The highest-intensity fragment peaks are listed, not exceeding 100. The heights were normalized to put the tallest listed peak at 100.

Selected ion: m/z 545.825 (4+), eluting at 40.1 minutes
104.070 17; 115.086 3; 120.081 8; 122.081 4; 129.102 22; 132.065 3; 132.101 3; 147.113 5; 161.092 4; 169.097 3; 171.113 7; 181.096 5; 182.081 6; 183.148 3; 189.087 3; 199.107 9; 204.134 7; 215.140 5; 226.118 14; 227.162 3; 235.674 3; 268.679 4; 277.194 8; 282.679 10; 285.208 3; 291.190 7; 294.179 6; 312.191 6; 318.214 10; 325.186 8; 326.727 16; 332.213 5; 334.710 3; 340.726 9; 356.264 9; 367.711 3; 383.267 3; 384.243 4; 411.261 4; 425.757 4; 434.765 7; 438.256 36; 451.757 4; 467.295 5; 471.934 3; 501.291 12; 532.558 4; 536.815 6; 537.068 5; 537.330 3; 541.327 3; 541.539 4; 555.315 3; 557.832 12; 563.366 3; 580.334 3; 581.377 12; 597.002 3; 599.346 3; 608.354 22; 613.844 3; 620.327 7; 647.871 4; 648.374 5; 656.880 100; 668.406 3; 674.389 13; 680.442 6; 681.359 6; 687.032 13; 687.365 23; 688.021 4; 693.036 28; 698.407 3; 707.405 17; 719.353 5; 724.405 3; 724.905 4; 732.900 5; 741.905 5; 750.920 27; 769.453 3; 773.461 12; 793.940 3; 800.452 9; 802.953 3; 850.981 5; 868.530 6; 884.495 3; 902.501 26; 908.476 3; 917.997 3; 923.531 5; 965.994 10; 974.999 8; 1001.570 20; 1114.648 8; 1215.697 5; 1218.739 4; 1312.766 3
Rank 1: KKVPQVSTPTLVEVSRNLGK - confident, 99%
Modified residues: none; Formula: C96H170N28O29; Protein match: Albumin (ALB, P02768); Organism: Homo sapiens
Marked peaks: b2²⁺ = 129.102, y1 = 147.113, internal ST-CO = 161.092, internal LG = 171.113, internal TP-H2O = 181.096, internal ST = 189.087, internal TP = 199.107, y2 = 204.134, internal TL = 215.140, internal PQ = 226.118, b4²⁺ = 227.162, b5-NH3²⁺ = 282.679, b5²⁺ = 291.190, internal PTL-H2O = 294.179, internal PTL = 312.191, internal VPQ = 325.186, b6-NH3²⁺ = 332.213, b6²⁺ = 340.726, b3 = 356.264, b7²⁺ = 384.243, internal PTLV = 411.261, b8-H2O²⁺ = 425.757, b8²⁺ = 434.765, y12³⁺ = 438.256, y8²⁺ = 451.757, y13³⁺ = 471.934, y9²⁺ = 501.291, precursor-H2O⁴⁺ = 541.327, y10²⁺ = 557.832, b5-H2O = 563.366, b5 = 581.377, y11-H2O²⁺ = 599.346, y11²⁺ = 608.354, y12-H2O²⁺ = 647.871, y12-NH3²⁺ = 648.374, y12²⁺ = 656.880, y6 = 674.389, b6 = 680.442, y13-H2O²⁺ = 698.407, y13²⁺ = 707.405, y14-H2O²⁺ = 741.905, y14²⁺ = 750.920, y7 = 773.461, y15²⁺ = 800.452, b8 = 868.530, y8-H2O = 884.495, y8 = 902.501, b17-H2O²⁺ = 923.531, y9 = 1001.570, y10 = 1114.648, y11 = 1215.697, y12 = 1312.766

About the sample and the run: Taxonomy: Homo sapiens. Which fragmentation method? HCD.